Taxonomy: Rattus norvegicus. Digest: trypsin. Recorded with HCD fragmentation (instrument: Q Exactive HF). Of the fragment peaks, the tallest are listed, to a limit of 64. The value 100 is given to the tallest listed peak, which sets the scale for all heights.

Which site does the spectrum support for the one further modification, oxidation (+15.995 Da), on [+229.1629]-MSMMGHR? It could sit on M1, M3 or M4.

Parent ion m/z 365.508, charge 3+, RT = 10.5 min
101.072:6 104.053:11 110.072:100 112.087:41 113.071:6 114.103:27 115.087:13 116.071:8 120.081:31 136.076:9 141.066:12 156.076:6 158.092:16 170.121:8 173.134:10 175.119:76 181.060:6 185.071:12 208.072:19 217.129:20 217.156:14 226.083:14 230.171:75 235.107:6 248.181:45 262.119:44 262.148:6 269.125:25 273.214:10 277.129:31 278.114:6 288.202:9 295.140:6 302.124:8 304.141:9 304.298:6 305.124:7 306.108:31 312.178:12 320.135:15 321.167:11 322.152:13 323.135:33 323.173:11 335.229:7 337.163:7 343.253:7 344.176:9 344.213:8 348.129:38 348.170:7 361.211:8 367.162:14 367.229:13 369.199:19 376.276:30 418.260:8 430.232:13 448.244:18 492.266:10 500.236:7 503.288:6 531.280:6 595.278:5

The peptide is [+229.1629]-MSM[+15.9949]MGHR, with the modification on M3. Agreement with y4 at 500.236 and b3 at 595.278 is found for M3 but not for M4. A modification at M3 accounts for b1 at 361.211 and b2 at 448.244, whereas one at M1 does not.

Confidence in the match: high, 98%
Interpreted peaks: 104.053 (immonium M), 110.072 (immonium H), 112.087 (immonium R-NH3), 158.092 (y1-NH3), 175.119 (y1), 230.171 (tag ion), 312.178 (y2), 344.176 (prec-CH4SO+++), 361.211 (b1), 369.199 (y3), 430.232 (b2-H2O), 448.244 (b2), 500.236 (y4), 531.280 (b3-CH4SO), 595.278 (b3)